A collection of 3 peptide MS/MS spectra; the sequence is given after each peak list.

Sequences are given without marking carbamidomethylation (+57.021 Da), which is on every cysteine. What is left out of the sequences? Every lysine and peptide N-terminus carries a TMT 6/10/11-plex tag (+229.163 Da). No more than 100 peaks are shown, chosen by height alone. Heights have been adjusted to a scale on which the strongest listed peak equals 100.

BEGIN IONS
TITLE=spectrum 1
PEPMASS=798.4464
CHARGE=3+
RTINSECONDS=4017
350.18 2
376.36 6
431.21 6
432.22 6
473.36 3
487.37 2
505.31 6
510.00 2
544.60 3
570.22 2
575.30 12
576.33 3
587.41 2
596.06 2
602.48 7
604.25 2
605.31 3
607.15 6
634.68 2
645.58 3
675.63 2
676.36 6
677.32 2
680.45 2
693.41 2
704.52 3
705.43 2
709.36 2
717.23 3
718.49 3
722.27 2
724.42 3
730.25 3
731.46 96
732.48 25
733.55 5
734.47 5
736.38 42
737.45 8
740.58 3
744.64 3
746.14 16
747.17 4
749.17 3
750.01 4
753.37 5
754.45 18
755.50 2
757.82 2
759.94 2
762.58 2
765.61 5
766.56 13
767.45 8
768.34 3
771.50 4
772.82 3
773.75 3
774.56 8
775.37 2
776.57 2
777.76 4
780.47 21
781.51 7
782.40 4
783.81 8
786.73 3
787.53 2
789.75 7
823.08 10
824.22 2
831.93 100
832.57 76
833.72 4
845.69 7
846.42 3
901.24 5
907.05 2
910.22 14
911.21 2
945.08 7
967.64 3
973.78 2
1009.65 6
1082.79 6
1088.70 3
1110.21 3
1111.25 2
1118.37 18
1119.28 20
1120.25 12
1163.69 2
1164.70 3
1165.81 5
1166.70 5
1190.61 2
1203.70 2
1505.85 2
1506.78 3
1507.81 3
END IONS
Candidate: TEDEKEKDPEEK - near certain
Peak identities: 376.36 is y1 | 432.22 is a2 | 487.37 is y2-H2O | 505.31 is y2 | 575.30 is b3 | 576.33 is b3 isotope | 602.48 is y6++ | 731.46 is y4 | 732.48 is y4 isotope | 774.56 is b7++ | 823.08 is b8-H2O++ | 831.93 is b8++ | 845.69 is y8++ | 846.42 is y5 | 910.22 is y9++ | 945.08 is b10++ | 967.64 is y10++ | 1009.65 is b11++ | 1190.61 is b6 | 1203.70 is y6

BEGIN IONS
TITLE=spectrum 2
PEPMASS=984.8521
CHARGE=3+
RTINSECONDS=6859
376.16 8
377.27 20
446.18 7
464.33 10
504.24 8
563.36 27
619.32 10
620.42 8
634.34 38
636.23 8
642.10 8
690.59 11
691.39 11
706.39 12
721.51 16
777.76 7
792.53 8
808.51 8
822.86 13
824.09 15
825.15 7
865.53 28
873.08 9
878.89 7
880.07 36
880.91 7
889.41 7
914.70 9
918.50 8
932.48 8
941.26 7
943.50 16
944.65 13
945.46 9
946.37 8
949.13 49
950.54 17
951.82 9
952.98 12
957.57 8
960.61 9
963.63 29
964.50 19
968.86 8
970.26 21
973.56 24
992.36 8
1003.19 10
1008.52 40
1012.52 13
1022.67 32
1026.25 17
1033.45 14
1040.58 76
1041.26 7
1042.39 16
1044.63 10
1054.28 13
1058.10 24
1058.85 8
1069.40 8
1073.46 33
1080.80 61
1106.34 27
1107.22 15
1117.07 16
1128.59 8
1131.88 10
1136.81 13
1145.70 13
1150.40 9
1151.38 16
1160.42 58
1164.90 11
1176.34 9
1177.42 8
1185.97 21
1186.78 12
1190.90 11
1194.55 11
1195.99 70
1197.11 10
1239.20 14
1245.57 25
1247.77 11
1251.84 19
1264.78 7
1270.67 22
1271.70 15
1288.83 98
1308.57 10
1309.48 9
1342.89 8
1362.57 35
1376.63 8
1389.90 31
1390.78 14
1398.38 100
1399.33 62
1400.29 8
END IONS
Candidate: FSVASSGLSENASQAPARPLSTNLYR - near certain
Peak identities: 377.27 is b1 | 446.18 is b2-H2O | 464.33 is b2 | 563.36 is b3 | 634.34 is b4 | 721.51 is b5 | 808.51 is b6 | 865.53 is b7 | 880.07 is y16++ | 960.61 is b8-H2O | 963.63 is y8 | 964.50 is y8 isotope | 1073.46 is y20++ | 1160.42 is y22++ | 1194.55 is b10 or b22++ | 1195.99 is y23++ | 1245.57 is y24++ | 1251.84 is b23++ | 1288.83 is y25++ | 1308.57 is b11 or b24++ | 1389.90 is b25++

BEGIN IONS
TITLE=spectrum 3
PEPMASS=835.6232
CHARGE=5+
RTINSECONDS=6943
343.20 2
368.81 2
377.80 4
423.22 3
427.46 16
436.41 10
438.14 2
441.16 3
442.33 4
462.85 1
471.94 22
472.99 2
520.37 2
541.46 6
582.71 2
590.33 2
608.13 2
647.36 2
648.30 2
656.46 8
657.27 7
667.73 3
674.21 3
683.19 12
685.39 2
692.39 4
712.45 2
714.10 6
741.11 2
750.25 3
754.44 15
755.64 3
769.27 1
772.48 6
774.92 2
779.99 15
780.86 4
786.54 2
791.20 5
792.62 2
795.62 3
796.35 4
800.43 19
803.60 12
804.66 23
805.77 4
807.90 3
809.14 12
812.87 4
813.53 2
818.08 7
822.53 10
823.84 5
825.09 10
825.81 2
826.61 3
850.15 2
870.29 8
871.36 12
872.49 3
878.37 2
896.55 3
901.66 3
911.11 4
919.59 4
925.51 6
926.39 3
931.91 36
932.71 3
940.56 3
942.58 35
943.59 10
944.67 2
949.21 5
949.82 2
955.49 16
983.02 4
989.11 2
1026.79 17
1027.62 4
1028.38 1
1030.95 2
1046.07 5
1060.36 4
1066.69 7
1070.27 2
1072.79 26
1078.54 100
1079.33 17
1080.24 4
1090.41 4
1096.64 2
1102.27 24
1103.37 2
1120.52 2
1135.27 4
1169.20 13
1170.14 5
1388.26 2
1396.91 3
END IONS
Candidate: IVVGSSVAPGNTAPSPSSPTSPTSDATTSLEMNNPHAIPR - near certain
Peak identities: 436.41 is b7++ | 442.33 is b2 | 471.94 is b8++ | 541.46 is b3 | 656.46 is b12++ | 685.39 is b5 | 754.44 is b6-H2O | 755.64 is b6-H2O isotope | 772.48 is b6 | 779.99 is y22+++ | 804.66 is y7 | 805.77 is y7 isotope | 809.14 is y23+++ | 870.29 is y25+++ | 871.36 is b7 | 872.49 is b7 isotope | 931.91 is y27+++ | 942.58 is b8 | 943.59 is b8 isotope | 955.49 is y28+++ | 1026.79 is y19++ or y30+++ | 1078.54 is y32+++ or b10-H2O | 1096.64 is b10 | 1169.20 is y22++ | 1396.91 is y27++

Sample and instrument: The origin of the sample is Homo sapiens. The digest was prepared with trypsin. Run on Orbitrap Fusion, fragmented with CID. MS2 resolution: low (0.5 m/z tolerance).